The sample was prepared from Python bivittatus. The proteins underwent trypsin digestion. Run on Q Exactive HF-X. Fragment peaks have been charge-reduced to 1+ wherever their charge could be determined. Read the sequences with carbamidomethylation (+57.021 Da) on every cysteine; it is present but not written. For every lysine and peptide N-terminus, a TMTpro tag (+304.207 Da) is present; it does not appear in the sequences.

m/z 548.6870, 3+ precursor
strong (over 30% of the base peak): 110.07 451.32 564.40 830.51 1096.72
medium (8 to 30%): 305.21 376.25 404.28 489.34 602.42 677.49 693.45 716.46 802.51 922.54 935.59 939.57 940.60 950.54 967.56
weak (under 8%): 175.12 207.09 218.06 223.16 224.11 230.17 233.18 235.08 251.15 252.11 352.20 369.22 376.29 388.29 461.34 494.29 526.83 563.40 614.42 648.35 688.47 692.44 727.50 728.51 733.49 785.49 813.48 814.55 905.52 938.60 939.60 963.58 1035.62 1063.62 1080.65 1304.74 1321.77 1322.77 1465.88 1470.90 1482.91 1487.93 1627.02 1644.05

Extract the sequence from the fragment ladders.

Precursor neutral mass is 1643.039 Da (m/z 548.6870, charge state 3+).

The y series is read from the C-terminus and starts from water plus a proton (19.018):
y1 451.32: +432.30 = K(+304.21)
y2 564.40: +113.08 = L/I
y3 677.49: +113.09 = L/I
y4 814.55: +137.06 = H
MH+ - last y ion: 829.50 = an open gap

b fragments, read from the N-terminus, starting with one proton (1.007):
b1 376.25: +375.24 = A with the terminal +304.21
b2 489.34: +113.09 = L/I
b3 602.42: +113.08 = L/I
b4 716.46: +114.04 = N
b5 830.51: +114.05 = N
b6 967.56: +137.05 = H
b7 1080.65: +113.09 = L/I
Final b -> MH+ less water: 545.39 = a gap that may be K(+304.21) + L/I (this step gives no order)

Sequence matched: ALLNNHILK (theoretical mass 1643.038 Da). Caveat: nothing in these steps tells L from I.

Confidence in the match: firm
Assignments: 110.07 immonium H, 223.16 internal HI-CO, 224.11 internal NH-CO, 251.15 internal HI, 252.11 internal NH, 305.21 tag ion, 376.25 b1, 451.32 y1, 461.34 a2, 489.34 b2, 564.40 y2, 602.42 b3, 677.49 y3, 688.47 a4, 716.46 b4, 802.51 a5, 813.48 b5-NH3, 814.55 y4, 830.51 b5, 939.57 a6, 950.54 b6-NH3, 967.56 b6, 1063.62 b7-NH3, 1080.65 b7, 1644.05 p